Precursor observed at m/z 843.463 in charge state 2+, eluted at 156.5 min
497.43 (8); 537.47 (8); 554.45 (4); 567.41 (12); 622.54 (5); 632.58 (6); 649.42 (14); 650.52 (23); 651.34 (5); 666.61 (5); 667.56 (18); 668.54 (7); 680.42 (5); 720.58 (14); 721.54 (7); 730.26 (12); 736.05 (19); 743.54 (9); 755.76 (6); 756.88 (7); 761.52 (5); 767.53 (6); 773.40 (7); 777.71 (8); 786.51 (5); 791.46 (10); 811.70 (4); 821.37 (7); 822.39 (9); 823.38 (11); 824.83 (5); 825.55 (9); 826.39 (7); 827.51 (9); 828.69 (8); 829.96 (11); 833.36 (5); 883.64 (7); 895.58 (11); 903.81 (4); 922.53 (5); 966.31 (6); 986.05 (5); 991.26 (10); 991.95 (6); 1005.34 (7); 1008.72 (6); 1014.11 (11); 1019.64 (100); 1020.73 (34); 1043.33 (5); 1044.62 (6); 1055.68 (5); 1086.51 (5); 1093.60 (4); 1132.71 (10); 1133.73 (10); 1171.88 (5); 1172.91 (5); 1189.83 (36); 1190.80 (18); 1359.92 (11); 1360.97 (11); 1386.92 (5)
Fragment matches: b5 = 497.43 | b6-NH3 = 537.47 | b6 = 554.45 | b7-H2O = 649.42 | b7-NH3 = 650.52 | b7-NH3 M+1 = 651.34 | b7 = 667.56 | b7 M+1 = 668.54 | y6 = 720.58 | y6 M+1 = 721.54 | y14++ = 730.26 | y15-H2O++ = 777.71 | y8 = 922.53 | y9 = 1019.64 | y9 M+1 = 1020.73 | y10 = 1132.71 | y11 = 1189.83 | y11 M+1 = 1190.80 | y13 = 1359.92 | y13 M+1 = 1360.97
Candidate sequences:
* NLVGIGLPSDPSELFK, 90%
Modifications: none
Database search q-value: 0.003
Precursor neutral mass: 1684.911 Da
Peptide ends: one end was not made by the enzyme
Order not shown by the fragments: N1-L2, G4-I5, S9-D10, P11-K16

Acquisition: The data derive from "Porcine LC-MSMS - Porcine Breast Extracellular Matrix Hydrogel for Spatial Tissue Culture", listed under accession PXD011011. The sample was prepared from Sus scrofa domesticus. Proteomic characterisation of the extracellular matrix extracted from decellularised porcine breast fatty tissue, used to make hydrogels and porous scaffolds for spatial culture of human breast cells. Decellularisation with detergents (conventional method versus a modified method) was followed by protein extraction with a urea/thiourea gradient and LC-MS/MS identification. Proteins were cut into peptides with trypsin. Measured on LTQ Orbitrap Elite. Fragment m/z values are accurate only to about 0.5.